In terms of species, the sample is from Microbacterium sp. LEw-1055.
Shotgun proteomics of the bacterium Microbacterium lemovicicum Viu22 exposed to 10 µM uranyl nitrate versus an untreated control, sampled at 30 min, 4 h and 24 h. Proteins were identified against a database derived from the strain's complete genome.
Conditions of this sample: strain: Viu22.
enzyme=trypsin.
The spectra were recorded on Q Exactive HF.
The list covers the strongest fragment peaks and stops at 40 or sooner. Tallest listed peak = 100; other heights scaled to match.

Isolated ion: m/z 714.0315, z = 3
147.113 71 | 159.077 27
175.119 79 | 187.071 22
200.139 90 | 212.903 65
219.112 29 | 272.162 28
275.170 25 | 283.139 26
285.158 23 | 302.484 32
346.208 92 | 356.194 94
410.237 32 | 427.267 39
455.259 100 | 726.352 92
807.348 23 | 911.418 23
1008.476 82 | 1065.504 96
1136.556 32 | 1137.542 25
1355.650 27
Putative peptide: AKGETLSVAFAGPGQHQDAGAK - fairly confident, 90%
Modified residues: none; Precursor error: +0.8 ppm; Matched intensity: 51%; Bonds covered: 7 of 21
Ion assignments: 147.113 -> y1+, 275.170 -> y3+, 346.208 -> y4+, 726.352 -> y7+, 1008.476 -> y10+, 1065.504 -> y11+, 200.139 -> b2+, 159.077 -> int. GE-CO, 187.071 -> int. GE, 219.112 -> int. AF, 283.139 -> int. PGQ